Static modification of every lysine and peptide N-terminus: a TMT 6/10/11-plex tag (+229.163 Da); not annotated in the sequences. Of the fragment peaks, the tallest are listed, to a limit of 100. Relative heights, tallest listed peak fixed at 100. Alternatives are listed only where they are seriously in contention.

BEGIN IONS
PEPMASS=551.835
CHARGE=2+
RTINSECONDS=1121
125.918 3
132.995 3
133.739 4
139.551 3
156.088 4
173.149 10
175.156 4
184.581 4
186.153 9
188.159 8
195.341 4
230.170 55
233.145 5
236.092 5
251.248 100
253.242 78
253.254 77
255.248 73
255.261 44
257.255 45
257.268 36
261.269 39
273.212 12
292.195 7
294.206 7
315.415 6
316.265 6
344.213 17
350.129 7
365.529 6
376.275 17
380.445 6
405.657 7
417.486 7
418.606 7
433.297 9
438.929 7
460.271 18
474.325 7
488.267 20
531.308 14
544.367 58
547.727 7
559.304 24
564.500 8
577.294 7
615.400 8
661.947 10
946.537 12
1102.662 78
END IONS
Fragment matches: 230.170 [tag ion]; 344.213 [b1]; 376.275 [y1]; 460.271 [a3]; 488.267 [b3]; 531.308 [a4]; 544.367 [y3]; 559.304 [b4]; 615.400 [y4]; 1102.662 [parent]
Best hit: NGSAPAK
Confidence in the match: 85%
Next best: none of these - 15%
Molecular formula: C42[13C]8H85N11[15N]2O14; Precursor neutral mass: 1101.655 Da; Stretches of unproven order: G2-S3, P5-A6

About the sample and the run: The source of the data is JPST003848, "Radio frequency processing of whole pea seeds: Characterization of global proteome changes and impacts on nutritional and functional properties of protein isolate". Sample organism: Lathyrus oleraceus subsp. oleraceus. Proteolysis: trypsin. Note that the instrument was Q Exactive.